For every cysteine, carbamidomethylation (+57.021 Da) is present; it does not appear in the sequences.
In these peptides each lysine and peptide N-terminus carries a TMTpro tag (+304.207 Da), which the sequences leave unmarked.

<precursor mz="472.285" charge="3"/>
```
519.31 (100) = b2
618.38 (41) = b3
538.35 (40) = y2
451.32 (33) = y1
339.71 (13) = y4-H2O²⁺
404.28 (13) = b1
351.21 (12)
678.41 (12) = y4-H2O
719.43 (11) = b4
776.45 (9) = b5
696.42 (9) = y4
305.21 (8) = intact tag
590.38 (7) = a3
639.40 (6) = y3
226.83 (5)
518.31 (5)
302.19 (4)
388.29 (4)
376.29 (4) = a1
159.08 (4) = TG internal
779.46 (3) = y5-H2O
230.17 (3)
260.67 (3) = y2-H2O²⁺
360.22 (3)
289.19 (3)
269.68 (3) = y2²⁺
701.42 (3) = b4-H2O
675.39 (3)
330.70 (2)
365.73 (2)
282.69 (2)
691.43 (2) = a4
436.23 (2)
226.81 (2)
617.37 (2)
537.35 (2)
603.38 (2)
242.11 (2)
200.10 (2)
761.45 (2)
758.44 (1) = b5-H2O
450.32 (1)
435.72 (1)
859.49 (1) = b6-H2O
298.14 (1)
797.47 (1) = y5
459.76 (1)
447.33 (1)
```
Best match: VDVTGTSK
Confidence: 99%
Could also be: nothing close
Formula: C49[13C]14H109N11[15N]4O20
Theoretical neutral mass: 1413.8324 Da
Explained intensity: 82%
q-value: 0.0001
Precursor neutral mass: 1413.833 Da
Stretches of unproven order: none

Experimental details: Protein cleavage by trypsin. The instrument was Orbitrap Fusion Lumos.